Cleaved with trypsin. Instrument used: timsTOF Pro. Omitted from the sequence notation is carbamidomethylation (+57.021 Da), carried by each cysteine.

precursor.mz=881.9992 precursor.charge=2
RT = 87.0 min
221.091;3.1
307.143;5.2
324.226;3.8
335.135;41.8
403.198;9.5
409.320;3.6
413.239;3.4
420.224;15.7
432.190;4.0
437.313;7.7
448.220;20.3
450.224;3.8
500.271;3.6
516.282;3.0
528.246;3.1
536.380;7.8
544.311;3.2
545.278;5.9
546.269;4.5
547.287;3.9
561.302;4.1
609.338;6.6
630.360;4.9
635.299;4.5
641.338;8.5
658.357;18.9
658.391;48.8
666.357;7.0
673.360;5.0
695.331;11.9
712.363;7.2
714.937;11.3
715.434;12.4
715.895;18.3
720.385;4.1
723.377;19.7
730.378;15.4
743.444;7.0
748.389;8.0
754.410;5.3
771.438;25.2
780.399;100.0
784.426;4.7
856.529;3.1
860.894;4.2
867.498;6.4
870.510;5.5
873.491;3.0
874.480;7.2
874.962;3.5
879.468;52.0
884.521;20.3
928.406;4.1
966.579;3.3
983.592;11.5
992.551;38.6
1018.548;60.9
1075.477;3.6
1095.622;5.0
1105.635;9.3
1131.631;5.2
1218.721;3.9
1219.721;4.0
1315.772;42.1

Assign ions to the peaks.
609.338 [y5] | 666.357 [y6] | 723.377 [y7] | 780.399 [y8] | 879.468 [y9] | 992.551 [y10] | 1105.635 [y11] | 1218.721 [y12] | 1315.772 [y13] | 658.391 [y13 2+] | 714.937 [y14 2+] | 221.091 [b2] | 335.135 [b3] | 448.220 [b4] | 545.278 [b5] | 658.357 [b6] | 771.438 [b7] | 884.521 [b8] | 983.592 [b9] | 544.311 [y11-H2O 2+] | 528.246 [b5-NH3] | 754.410 [b7-NH3] | 867.498 [b8-NH3] | 307.143 [a3] | 420.224 [a4] | 630.360 [a6] | 743.444 [a7] | 856.529 [a8] | 873.491 [prec-NH3 2+] | 324.226 [internal LPL] | 437.313 [internal LPLL] | 536.380 [internal PLLLV] | 715.434 [y14 2+ isotope] | 1219.721 [y12 isotope]

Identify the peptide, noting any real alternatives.
  GYNLPLLLVGGGGYTIR - 99%

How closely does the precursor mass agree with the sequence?
From the calculated m/z, 881.9962, an error of +3.5 ppm follows.